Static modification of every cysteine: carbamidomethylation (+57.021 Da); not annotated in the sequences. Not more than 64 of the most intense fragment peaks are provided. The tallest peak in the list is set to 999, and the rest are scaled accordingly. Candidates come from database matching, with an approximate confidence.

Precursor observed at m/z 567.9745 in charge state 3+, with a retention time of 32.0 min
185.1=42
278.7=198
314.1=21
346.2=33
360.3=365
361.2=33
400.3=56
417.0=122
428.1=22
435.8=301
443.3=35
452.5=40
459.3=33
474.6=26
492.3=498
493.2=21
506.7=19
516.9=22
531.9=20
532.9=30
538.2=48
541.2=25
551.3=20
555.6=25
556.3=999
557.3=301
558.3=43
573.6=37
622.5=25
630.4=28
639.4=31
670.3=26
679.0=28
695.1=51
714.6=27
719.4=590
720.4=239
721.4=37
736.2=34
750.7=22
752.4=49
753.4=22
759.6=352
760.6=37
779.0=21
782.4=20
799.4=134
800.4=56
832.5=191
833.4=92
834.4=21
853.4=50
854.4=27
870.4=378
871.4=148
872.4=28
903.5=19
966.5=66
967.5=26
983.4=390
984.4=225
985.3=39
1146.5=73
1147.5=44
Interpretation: AIEELNEALYPIAQK, probability 99%
Calculated monoisotopic mass: 1700.8985 Da | Precursor mass error: +1.9 ppm | Cleavages seen: 9 of 14 | Protein's organism: Eubacterium limosum | Neutral mass: 1700.902 Da
Assignments:
185.1=42 (b2)
278.7=198 (y5^2 or b5^2)
314.1=21 (b3)
346.2=33 (y3)
360.3=365 (y6^2)
361.2=33 (?)
400.3=56 (b7^2)
417.0=122 (y7^2)
428.1=22 (?)
435.8=301 (b8^2)
443.3=35 (b4)
452.5=40 (y8^2)
459.3=33 (y4)
474.6=26 (?)
492.3=498 (b9^2)
493.2=21 (?)
506.7=19 (?)
516.9=22 (y9^2)
531.9=20 (?)
532.9=30 (?)
538.2=48 (?)
541.2=25 (?)
551.3=20 (?)
555.6=25 (?)
556.3=999 (y5 or b5)
557.3=301 (?)
558.3=43 (?)
573.6=37 (?)
622.5=25 (?)
630.4=28 (y11^2)
639.4=31 (?)
670.3=26 (b6)
679.0=28 (b12^2)
695.1=51 (?)
714.6=27 (?)
719.4=590 (y6)
720.4=239 (y6+i)
721.4=37 (?)
736.2=34 (?)
750.7=22 (?)
752.4=49 (?)
753.4=22 (?)
759.6=352 (y13^2)
760.6=37 (?)
779.0=21 (?)
782.4=20 (b7-NH3)
799.4=134 (b7)
800.4=56 (b7+i)
832.5=191 (y7)
833.4=92 (y7+i)
834.4=21 (?)
853.4=50 (b8-NH3)
854.4=27 (b8-NH3+i)
870.4=378 (b8)
871.4=148 (b8+i)
872.4=28 (?)
903.5=19 (y8)
966.5=66 (b9-NH3)
967.5=26 (b9-NH3+i)
983.4=390 (b9)
984.4=225 (b9+i)
985.3=39 (?)
1146.5=73 (?)
1147.5=44 (?)

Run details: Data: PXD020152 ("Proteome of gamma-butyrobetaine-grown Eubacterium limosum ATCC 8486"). Species of origin: Eubacterium limosum. Recorded for this sample: strain: ATCC 8486; genome: CP019962.1; material: cells; treatment: gamma-butyrobetaine as growth substrate; dose: 50 mM; medium: defined anaerobic low salt medium. The digestion used trypsin. What were the spectra measured on? Orbitrap Fusion. MS2 resolution: low (0.5 m/z tolerance).